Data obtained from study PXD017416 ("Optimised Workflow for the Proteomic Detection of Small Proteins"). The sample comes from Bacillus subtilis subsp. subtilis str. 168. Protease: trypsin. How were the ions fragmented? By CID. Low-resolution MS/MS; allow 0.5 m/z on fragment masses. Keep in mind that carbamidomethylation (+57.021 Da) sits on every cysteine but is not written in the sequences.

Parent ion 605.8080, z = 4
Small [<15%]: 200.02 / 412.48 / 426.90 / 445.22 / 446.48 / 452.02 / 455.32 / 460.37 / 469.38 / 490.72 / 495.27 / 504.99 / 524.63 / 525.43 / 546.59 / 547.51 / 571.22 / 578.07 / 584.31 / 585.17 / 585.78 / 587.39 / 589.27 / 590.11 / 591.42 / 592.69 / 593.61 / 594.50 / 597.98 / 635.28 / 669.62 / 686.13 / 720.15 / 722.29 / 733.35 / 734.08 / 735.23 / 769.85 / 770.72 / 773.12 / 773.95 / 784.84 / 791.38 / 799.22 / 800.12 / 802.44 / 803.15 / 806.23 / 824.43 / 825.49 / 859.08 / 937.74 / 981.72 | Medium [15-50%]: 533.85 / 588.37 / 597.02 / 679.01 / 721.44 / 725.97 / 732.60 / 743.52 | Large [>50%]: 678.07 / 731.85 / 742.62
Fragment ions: -
Ranked matches: unidentified
Measured neutral mass: 2419.203 Da